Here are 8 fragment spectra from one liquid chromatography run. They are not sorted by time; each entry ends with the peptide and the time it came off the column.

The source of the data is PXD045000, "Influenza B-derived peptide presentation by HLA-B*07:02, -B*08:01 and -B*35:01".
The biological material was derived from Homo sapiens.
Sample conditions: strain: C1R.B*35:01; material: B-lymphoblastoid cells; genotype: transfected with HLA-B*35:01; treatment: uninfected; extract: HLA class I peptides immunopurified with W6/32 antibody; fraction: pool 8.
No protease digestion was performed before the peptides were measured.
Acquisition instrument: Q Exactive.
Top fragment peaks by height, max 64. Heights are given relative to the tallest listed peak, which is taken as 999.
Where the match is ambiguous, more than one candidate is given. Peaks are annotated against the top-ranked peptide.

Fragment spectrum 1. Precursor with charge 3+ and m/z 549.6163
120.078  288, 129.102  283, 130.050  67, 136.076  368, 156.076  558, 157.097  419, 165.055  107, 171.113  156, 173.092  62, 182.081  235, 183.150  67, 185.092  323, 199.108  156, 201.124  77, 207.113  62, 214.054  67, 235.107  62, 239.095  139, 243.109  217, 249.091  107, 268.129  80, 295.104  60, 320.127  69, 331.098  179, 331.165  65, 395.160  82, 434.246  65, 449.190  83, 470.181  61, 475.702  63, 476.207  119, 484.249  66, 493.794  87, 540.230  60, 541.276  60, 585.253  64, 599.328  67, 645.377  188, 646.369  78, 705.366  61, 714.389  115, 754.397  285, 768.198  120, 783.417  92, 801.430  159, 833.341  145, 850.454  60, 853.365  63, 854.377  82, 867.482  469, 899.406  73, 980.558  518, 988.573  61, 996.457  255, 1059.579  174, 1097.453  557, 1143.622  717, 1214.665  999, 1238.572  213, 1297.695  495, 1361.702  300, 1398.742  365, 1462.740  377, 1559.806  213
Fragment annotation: 156.076 = y1 +H, 243.109 = y2 +S, 207.113 = y4(2+) +GL, 484.249 = y5 +A, 754.397 = y7 +NR, 867.482 = y8 +L, 434.246 = y8(2+), 980.558 = y9 +L, 1143.622 = y10 +Y, 1214.665 = y11 +A, 1361.702 = y12 +M(+15.99), 1462.740 = y13 +T, 1559.806 = y14 +P, 185.092 = b2 +SP, 850.454 = y8-17, 599.328 = y11-17(2+), 1297.695 = y12-64, 1398.742 = y13-64, 268.129 = b3-18, 157.097 = a2, 171.113 = int. GL, 199.108 = int. PT, 201.124 = int. LS, 235.107 = int. AY, 249.091 = int. TM(+15.99), 320.127 = int. TM(+15.99)A, 136.076 = Y immonium
Match: SPTM(+15.99)AYLLNRAGLSH
P(correct): 99%
tR = 41.0 min

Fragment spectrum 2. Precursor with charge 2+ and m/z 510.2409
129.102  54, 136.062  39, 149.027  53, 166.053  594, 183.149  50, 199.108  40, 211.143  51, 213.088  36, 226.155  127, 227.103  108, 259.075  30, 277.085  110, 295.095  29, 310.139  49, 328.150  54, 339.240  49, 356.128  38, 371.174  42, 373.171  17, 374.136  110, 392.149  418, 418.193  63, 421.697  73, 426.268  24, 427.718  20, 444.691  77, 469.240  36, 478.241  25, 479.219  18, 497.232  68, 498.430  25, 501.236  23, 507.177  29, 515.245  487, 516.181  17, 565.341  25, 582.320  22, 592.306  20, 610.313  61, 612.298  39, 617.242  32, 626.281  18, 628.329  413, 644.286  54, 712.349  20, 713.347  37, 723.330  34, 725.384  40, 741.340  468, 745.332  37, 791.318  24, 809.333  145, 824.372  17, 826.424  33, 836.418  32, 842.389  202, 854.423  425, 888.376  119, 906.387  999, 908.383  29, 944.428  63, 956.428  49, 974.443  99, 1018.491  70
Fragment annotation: 166.053 = y1 +M(+15.99), 295.095 = y2 +E, 392.149 = y3 +P, 507.177 = y4 +D, 809.333 = y7 +KSS, 906.387 = y8 +P, 211.143 = b2 +IP, 339.240 = b3 +K, 426.268 = b4 +S, 628.329 = b6 +SD, 725.384 = b7 +P, 854.423 = b8 +E, 427.718 = b8(2+), 277.085 = y2-18, 328.150 = y3-64, 374.136 = y3-18, 617.242 = y6-64, 745.332 = y7-64, 791.318 = y7-18, 842.389 = y8-64, 888.376 = y8-18, 444.691 = y8-18(2+), 610.313 = b6-18, 836.418 = b8-18, 183.149 = a2, 826.424 = a8, 478.241 = prec-64(2+), 501.236 = prec-18(2+), 199.108 = int. PE-28, 213.088 = int. DP, 226.155 = int. PK, 227.103 = int. PE, 418.193 = int. KSSD, 515.245 = int. PKSSD, 612.298 = int. PKSSDP
Match: IPKSSDPEM(+15.99)
P(correct): 99%
tR = 20.1 min

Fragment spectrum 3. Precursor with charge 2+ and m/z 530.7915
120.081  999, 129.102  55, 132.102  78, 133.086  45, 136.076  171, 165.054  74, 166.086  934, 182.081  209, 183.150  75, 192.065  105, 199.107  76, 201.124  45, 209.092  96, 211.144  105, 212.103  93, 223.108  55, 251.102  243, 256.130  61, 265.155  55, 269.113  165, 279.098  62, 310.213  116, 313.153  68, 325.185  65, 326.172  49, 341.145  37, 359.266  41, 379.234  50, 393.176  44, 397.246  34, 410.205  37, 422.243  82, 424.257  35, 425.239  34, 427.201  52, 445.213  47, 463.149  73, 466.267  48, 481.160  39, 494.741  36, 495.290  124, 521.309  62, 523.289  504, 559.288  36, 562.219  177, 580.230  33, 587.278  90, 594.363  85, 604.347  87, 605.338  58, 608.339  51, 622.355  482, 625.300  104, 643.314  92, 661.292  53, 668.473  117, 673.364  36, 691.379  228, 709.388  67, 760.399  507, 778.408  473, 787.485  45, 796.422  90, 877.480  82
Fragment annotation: 166.086 = y1 +F, 265.155 = y2 +V, 199.107 = b2 +TP, 313.153 = b3 +N, 410.205 = b4 +P, 523.289 = b5 +L, 622.355 = b6 +V, 709.388 = b7 +S, 796.422 = b8 +S, 393.176 = b4-17, 604.347 = b6-18, 691.379 = b7-18, 778.408 = b8-18, 877.480 = b9-18, 495.290 = a5, 594.363 = a6, 183.150 = int. PL-28, 211.144 = int. PL, 212.103 = int. PN, 310.213 = int. PLV, 325.185 = int. NPL, 397.246 = int. PLVS, 422.243 = int. PNPL, 424.257 = int. NPLV, 521.309 = int. PNPLV, 608.339 = int. PNPLVS, 120.081 = F immonium
Match: TPNPLVSSVF
P(correct): 99%
tR = 69.0 min

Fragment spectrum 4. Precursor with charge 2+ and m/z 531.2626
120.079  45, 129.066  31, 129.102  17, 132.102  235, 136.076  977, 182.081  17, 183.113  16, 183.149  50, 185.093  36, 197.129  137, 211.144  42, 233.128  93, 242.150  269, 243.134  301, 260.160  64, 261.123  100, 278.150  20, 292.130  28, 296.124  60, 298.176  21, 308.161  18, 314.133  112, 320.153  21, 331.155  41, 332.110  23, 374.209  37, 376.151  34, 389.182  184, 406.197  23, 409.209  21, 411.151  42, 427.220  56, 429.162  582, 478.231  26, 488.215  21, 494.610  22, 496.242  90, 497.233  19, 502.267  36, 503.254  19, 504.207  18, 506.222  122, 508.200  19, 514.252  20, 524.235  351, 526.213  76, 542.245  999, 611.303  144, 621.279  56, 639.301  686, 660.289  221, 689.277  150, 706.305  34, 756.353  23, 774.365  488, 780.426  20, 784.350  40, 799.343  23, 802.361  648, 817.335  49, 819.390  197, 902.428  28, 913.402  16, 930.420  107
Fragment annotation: 132.102 = y1 +L, 260.160 = y2 +Q, 211.144 = b2 +LP, 298.176 = b3 +S, 427.220 = b4 +E, 542.245 = b5 +D, 639.301 = b6 +P, 802.361 = b7 +Y, 930.420 = b8 +Q, 242.150 = y2-18, 243.134 = y2-17, 406.197 = y3-17, 502.267 = y4-18, 503.254 = y4-17, 409.209 = b4-18, 524.235 = b5-18, 784.350 = b7-18, 183.149 = a2, 514.252 = a5, 611.303 = a6, 774.365 = a7, 902.428 = a8, 185.093 = int. PS, 233.128 = int. PY-28, 261.123 = int. PY, 292.130 = int. YQ, 296.124 = int. PSE-18, 314.133 = int. PSE, 332.110 = int. SED, 376.151 = int. DPY, 389.182 = int. PYQ, 429.162 = int. PSED, 504.207 = int. DPYQ, 526.213 = int. PSEDP, 689.277 = int. PSEDPY, 136.076 = Y immonium
Match: LPSEDPYQL
P(correct): 95%
tR = 55.8 min

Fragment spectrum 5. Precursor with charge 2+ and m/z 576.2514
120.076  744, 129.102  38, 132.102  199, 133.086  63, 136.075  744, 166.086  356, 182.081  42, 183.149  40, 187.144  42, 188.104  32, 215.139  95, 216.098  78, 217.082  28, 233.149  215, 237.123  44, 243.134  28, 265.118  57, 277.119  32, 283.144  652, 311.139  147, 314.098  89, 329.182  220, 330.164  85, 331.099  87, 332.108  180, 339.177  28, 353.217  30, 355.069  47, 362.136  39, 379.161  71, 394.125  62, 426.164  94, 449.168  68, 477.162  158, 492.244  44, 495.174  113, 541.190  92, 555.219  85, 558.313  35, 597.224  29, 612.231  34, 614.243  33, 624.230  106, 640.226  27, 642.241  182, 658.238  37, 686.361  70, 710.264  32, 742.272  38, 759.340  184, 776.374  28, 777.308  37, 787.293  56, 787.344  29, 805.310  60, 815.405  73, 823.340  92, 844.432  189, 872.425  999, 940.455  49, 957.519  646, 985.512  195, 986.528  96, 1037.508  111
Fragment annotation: 132.102 = y1 +L, 233.149 = y2 +T, 311.139 = b2 +FY, 426.164 = b3 +D, 541.190 = b4 +D, 642.241 = b5 +T, 805.310 = b6 +Y, 215.139 = y2-18, 329.182 = y3-18, 330.164 = y3-17, 492.244 = y4-18, 823.340 = y7-18, 624.230 = b5-18, 787.293 = b6-18, 283.144 = a2, 614.243 = a5, 777.308 = a6, 314.098 = int. DDT-18, 332.108 = int. DDT, 379.161 = int. TYN, 394.125 = int. YDD, 495.174 = int. YDDT, 136.075 = Y immonium
Match: FYDDTYNTL
P(correct): 99%
Likely interfering peptide: LPFRGDEGIF (2+, m/z 575.80): 166.086 = y1, 686.361 = b6, 815.405 = b7, 872.425 = b8, 940.455 = y8, 985.512 = b9, 1037.508 = y9
tR = 58.2 min

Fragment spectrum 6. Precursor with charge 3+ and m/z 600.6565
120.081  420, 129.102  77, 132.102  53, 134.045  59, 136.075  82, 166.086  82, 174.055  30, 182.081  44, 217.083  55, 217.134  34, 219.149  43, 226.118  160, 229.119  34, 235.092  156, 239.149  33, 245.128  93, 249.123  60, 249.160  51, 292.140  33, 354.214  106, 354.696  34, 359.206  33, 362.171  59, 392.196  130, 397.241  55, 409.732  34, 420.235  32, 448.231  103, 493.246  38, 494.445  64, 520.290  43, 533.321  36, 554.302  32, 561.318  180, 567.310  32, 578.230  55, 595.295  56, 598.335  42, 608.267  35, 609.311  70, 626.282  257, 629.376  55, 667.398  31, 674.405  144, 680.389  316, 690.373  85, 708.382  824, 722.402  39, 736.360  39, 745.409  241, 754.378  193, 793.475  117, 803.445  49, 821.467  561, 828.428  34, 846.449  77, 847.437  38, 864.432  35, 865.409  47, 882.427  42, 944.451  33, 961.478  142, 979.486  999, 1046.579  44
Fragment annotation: 134.045 = y1 +D, 235.092 = y2 +T, 626.282 = y5 +PFF, 754.378 = y6 +K, 979.486 = y8 +PQ, 292.140 = b3 +GPH, 448.231 = b5 +GV, 561.318 = b6 +L, 708.382 = b7 +F, 354.696 = b7(2+), 821.467 = b8 +L, 1046.579 = b10 +PQ, 217.083 = y2-18, 608.267 = y5-18, 736.360 = y6-18, 864.432 = y7-18, 865.409 = y7-17, 961.478 = y8-18, 690.373 = b7-18, 420.235 = a5, 533.321 = a6, 680.389 = a7, 793.475 = a8, 217.134 = int. PF-28, 226.118 = int. PQ, 245.128 = int. PF, 249.123 = int. FT, 354.214 = int. PQK, 392.196 = int. PFF, 493.246 = int. PFFT, 520.290 = int. KPFF, 598.335 = int. PQKPF, 120.081 = F immonium
Match: GPHGVLFLPQKPFFTD
P(correct): 99%
tR = 63.6 min

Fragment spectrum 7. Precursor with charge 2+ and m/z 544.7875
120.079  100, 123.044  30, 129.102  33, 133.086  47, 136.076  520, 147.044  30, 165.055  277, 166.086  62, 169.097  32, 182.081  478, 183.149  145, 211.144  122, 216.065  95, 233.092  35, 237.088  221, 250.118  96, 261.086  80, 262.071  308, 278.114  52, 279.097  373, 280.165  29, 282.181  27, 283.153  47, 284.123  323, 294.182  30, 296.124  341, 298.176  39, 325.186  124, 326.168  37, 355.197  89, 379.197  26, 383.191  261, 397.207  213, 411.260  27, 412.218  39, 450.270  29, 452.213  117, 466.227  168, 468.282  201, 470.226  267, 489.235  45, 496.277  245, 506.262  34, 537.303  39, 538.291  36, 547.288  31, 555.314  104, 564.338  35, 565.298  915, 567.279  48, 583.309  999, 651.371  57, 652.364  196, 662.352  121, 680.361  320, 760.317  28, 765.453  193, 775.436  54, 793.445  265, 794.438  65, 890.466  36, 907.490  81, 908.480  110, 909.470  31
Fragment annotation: 182.081 = y1 +Y, 296.124 = y2 +N, 506.262 = y4 +PI, 211.144 = b2 +LP, 282.181 = b3 +A, 397.207 = b4 +D, 496.277 = b5 +V, 583.309 = b6 +S, 680.361 = b7 +P, 793.445 = b8 +I, 907.490 = b9 +N, 278.114 = y2-18, 279.097 = y2-17, 489.235 = y4-17, 379.197 = b4-18, 565.298 = b6-18, 662.352 = b7-18, 775.436 = b8-18, 890.466 = b9-17, 183.149 = a2, 468.282 = a5, 555.314 = a6, 652.364 = a7, 765.453 = a8, 169.097 = int. PA, 280.165 = int. SPI-18, 284.123 = int. PAD, 298.176 = int. SPI, 325.186 = int. PIN, 383.191 = int. PADV, 412.218 = int. SPIN, 470.226 = int. PADVS, 567.279 = int. PADVSP, 136.076 = Y immonium
Match: LPADVSPINY
P(correct): 90%
Other contenders: PLADVSPINY, probability 10%
tR = 57.9 min

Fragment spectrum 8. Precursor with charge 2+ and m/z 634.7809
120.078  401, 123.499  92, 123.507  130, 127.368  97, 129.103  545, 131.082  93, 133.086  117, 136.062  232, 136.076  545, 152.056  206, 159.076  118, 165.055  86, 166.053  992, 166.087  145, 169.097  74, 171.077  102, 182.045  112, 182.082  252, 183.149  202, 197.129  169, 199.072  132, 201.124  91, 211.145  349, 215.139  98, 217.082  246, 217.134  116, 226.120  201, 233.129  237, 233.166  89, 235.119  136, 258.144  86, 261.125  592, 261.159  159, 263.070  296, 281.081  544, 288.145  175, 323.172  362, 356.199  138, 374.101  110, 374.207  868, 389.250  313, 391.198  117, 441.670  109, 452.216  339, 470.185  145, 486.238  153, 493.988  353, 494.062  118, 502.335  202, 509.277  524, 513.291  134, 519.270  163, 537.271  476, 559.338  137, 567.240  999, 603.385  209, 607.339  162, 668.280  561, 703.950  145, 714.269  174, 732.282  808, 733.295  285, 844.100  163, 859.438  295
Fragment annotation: 166.053 = y1 +M(+15.99), 281.081 = y2 +D, 732.282 = y6, 261.125 = b2 +YP, 374.207 = b3 +L, 537.271 = b4 +Y, 859.438 = b7 +PPQ, 217.082 = y2-64, 263.070 = y2-18, 714.269 = y6-18, 356.199 = b3-18, 233.129 = a2, 509.277 = a4, 323.172 = int. PPQ, 452.216 = int. PPQE, 486.238 = int. YPPQ, 567.240 = int. PPQED, 136.076 = Y immonium
Match: YPLYPPQEDM(+15.99)
P(correct): 99%
tR = 51.0 min